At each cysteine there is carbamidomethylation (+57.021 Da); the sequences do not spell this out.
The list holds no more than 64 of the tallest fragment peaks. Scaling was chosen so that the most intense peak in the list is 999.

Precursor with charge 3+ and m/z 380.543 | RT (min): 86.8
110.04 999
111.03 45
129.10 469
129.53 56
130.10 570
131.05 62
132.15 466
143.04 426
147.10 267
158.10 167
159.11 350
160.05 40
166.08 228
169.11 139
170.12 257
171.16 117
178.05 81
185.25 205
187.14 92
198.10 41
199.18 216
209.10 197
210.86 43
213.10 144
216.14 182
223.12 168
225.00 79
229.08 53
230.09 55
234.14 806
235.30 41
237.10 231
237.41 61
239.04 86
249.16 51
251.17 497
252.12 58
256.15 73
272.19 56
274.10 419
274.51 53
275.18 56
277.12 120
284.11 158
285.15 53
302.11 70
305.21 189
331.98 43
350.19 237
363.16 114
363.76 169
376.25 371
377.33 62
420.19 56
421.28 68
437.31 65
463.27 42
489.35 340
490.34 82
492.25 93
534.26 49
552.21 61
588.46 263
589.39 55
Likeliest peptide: DWLHVIAASK (99%)
Modifications: none
Formula: C53H82N14O14
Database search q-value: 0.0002
Protein match: Large ribosomal subunit protein eL22 (AB1Y20_017734, A0AB34JNE2)
Protein positions: 95-104
Precursor neutral mass: 1138.607 Da
Explained peaks:
110.04 999 imm(H)
111.03 45 none
129.10 469 y1-H2O
129.53 56 none
130.10 570 none
131.05 62 none
132.15 466 none
143.04 426 none
147.10 267 y1
158.10 167 none
159.11 350 imm(W)
160.05 40 none
166.08 228 none
169.11 139 none
170.12 257 none
171.16 117 none
178.05 81 none
185.25 205 none
187.14 92 none
198.10 41 none
199.18 216 none
209.10 197 none
210.86 43 none
213.10 144 none
216.14 182 y2-H2O
223.12 168 none
225.00 79 none
229.08 53 none
230.09 55 none
234.14 806 y2
235.30 41 none
237.10 231 none
237.41 61 none
239.04 86 none
249.16 51 none
251.17 497 none
252.12 58 none
256.15 73 none
272.19 56 none
274.10 419 a2
274.51 53 none
275.18 56 none
277.12 120 none
284.11 158 b2-H2O
285.15 53 none
302.11 70 b2
305.21 189 y3
331.98 43 none
350.19 237 none
363.16 114 y7^2
363.76 169 none
376.25 371 y4
377.33 62 y4 isotope
420.19 56 none
421.28 68 none
437.31 65 none
463.27 42 none
489.35 340 y5
490.34 82 y5 isotope
492.25 93 none
534.26 49 b4-H2O
552.21 61 b4
588.46 263 y6
589.39 55 y6 isotope

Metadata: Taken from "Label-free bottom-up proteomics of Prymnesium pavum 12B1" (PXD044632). Sample origin: Prymnesium parvum. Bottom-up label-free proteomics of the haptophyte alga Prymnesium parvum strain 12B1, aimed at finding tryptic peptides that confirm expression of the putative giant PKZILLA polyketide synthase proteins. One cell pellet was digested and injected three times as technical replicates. Conditions of this sample: strain: 12B1; material: lyophilized cell pellet; extract: tryptic peptides (urea/SDS lysate). The digestion used trypsin. Fragmentation by HCD; spectra measured on Orbitrap Fusion. Expect fragment mass errors of up to 0.5 m/z.